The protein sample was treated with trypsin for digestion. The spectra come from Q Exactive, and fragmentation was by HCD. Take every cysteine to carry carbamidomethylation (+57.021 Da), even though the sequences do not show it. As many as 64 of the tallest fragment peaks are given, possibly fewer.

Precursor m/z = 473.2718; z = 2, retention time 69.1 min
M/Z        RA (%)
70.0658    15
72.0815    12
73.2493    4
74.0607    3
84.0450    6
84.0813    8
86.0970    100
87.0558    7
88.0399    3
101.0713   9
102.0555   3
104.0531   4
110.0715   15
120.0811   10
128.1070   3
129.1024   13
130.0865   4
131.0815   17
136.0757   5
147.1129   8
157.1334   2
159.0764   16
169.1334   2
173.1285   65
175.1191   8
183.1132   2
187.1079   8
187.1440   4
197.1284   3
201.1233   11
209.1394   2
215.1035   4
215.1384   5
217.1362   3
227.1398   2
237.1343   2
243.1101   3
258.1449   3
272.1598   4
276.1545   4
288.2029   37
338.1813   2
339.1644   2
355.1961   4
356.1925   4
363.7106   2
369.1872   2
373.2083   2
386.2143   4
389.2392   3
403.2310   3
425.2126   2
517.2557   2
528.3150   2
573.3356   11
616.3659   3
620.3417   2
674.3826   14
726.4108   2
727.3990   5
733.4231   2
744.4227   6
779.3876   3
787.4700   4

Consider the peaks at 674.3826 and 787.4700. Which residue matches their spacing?
The residue mass of leucine or isoleucine (L/I) is 113.0841, which matches the gap of 113.0874.

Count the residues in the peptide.
A total of 9 residues.

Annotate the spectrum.
175.1191 [y1], 288.2029 [y2], 403.2310 [y3], 573.3356 [y5], 674.3826 [y6], 787.4700 [y7], 159.0764 [b2], 272.1598 [b3], 373.2083 [b4], 355.1961 [b4-H2O], 131.0815 [a2], 173.1285 [internal TV-CO], 183.1132 [internal TV-H2O], 187.1440 [internal LT-CO], 197.1284 [internal LT-H2O], 201.1233 [internal TV], 215.1384 [internal LT], 72.0815 [immonium V], 74.0607 [immonium T], 86.0970 [immonium L/I], 88.0399 [immonium D]

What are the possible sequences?
SALTVADLR (confidence 99%)

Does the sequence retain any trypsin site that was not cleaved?
Zero missed sites.

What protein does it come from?
Glucose-6-phosphate 1-dehydrogenase (NEMVEDRAFT_v1g246951, A7SRK6), residues 6 to 14 (other genes whose proteins hold it: 1).

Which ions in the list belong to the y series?
y1, y2, y3, y5, y6 and y7.